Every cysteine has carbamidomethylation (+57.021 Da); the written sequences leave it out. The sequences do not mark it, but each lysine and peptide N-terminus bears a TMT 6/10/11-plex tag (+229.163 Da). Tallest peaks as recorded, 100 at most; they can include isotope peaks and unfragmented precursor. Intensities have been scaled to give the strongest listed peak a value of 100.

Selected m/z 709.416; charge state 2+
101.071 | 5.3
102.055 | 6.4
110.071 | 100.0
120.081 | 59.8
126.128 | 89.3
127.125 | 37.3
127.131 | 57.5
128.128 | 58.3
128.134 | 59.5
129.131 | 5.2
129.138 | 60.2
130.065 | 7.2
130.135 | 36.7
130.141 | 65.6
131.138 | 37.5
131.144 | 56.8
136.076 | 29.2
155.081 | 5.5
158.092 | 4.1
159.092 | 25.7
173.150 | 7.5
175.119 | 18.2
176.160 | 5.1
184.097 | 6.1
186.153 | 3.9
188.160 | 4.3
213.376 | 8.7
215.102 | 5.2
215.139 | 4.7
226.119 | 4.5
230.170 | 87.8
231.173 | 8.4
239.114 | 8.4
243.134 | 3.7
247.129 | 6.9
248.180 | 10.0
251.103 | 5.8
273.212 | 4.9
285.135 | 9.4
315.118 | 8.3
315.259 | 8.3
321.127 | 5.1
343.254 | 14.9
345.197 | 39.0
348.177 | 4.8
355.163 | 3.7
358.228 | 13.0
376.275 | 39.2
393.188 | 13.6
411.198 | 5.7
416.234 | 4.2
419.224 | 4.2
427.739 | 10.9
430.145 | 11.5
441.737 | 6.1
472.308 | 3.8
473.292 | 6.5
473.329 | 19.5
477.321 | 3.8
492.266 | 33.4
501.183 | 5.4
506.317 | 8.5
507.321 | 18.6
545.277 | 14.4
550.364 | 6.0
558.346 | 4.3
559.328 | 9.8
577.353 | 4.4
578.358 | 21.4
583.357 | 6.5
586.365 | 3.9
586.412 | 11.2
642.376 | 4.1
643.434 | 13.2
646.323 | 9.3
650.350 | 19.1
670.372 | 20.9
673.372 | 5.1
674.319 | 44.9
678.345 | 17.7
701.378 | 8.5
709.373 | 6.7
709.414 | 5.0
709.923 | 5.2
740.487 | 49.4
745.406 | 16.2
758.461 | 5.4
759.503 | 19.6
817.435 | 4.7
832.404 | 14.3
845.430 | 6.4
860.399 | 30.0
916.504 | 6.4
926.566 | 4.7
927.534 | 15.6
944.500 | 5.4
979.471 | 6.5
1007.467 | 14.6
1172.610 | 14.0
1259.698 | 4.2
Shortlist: {"DFWPGPLK": "99%"}
PTMs: only the fixed ones; Molecular formula: C64[13C]8H106N12[15N]2O15; Theoretical neutral mass: 1416.8171 Da; Share of listed intensity explained: 55%; Order not shown by the fragments: P6-L7
Assigned peaks:
120.081 → imm(F)
126.128 → reporter ion
127.125 → reporter ion
127.131 → reporter ion
128.128 → reporter ion
128.134 → reporter ion
129.131 → reporter ion
129.138 → reporter ion
130.135 → reporter ion
130.141 → reporter ion
131.138 → reporter ion
131.144 → reporter ion
159.092 → imm(W)
230.170 → tag ion
231.173 → tag ion isotope
345.197 → b1
376.275 → y1
492.266 → b2
586.412 → y3
643.434 → y4
650.350 → a3
678.345 → b3
709.414 → parent++
740.487 → y5
926.566 → y6

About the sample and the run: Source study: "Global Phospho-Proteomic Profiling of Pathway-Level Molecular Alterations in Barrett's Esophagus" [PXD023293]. The sample was obtained from Homo sapiens. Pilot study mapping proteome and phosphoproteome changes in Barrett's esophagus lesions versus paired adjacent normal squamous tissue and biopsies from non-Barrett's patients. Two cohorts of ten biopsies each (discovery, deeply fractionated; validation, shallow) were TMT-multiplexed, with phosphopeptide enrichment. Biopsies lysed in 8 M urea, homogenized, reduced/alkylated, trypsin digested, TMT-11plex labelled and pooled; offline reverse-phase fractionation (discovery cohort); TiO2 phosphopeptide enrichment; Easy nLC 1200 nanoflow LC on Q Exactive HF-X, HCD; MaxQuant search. The peptides come from proteins digested with trypsin. Run on Q Exactive HF-X. Where isotope peaks gave a fragment's charge, it was converted to its singly charged m/z.